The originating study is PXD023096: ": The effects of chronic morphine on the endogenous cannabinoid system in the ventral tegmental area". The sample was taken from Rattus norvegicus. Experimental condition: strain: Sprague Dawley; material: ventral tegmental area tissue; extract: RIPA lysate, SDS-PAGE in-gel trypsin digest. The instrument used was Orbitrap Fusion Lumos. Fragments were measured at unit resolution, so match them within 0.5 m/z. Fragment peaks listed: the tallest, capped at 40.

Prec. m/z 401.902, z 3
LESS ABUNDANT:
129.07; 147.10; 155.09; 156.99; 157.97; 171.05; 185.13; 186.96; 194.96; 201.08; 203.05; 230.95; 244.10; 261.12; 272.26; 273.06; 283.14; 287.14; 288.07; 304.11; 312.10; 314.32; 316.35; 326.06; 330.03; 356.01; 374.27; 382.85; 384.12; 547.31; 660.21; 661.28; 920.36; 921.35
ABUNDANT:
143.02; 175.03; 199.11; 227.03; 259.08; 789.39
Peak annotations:
y6+ 789.39
a2+ 156.99
y1-H2O+ 129.07
b2+ 185.13
y4+ 547.31
y7+ 920.36
y2+ 244.10
b5++ 273.06
y1+ 147.10
y7+ M+1 921.35
Possible peptides:
  IAVMELFRPK (strong)
Mods: none
Elemental formula: C56H94N14O13S
Theoretical neutral mass: 1202.6846 Da
Explained intensity: 22%
Observed mass: 1202.684 Da
Order not shown by the fragments: I1-A2, F7-R8